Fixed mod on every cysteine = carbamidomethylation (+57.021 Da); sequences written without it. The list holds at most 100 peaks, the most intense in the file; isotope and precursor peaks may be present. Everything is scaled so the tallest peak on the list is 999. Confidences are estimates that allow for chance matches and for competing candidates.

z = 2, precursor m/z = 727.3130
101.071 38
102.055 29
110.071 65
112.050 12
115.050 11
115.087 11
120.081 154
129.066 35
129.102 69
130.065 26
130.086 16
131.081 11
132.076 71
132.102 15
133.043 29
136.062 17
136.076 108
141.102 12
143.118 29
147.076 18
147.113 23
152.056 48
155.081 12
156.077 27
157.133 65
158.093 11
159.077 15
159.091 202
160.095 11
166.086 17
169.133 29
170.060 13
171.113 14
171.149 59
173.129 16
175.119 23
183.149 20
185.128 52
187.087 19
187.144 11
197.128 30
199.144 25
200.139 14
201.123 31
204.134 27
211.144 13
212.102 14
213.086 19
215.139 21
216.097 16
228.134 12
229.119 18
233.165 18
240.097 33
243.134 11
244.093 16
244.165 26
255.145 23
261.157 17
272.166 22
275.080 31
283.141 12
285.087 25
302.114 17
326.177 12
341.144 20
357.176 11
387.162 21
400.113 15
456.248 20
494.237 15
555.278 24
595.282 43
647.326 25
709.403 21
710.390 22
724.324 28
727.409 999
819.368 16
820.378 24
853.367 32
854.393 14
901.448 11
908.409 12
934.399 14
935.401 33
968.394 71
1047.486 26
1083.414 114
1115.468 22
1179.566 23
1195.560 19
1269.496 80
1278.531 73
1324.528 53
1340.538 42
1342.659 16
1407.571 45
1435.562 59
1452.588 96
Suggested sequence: IAWDDEETRDGF
Est. probability: 99%
Not ruled out: none found
PTMs: none
Precursor error: -2.9 ppm
Explained intensity: 23%
Bond coverage: 9 of 11
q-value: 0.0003
Species: Mus musculus
Neutral mass: 1452.611 Da
Cleavage: one end was not made by the enzyme
Fragment annotation: 166.086 (y1 +F) | 494.237 (y4 +RDG) | 595.282 (y5 +T) | 724.324 (y6 +E) | 853.367 (y7 +E) | 968.394 (y8 +D) | 1083.414 (y9 +D) | 1269.496 (y10 +W) | 1340.538 (y11 +A) | 185.128 (b2 +IA) | 157.133 (a2) | 102.055 (imm. E) | 120.081 (imm. F) | 159.091 (imm. W) | 160.095 (imm. W 13C)

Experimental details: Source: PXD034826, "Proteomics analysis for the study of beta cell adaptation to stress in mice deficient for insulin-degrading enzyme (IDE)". In terms of species, the sample is from Mus musculus. The protease used was trypsin. The mass spectrometer used for acquisition was timsTOF. Peaks come from MaxQuant's processed lists, in which most multiply charged fragments are given as 1+.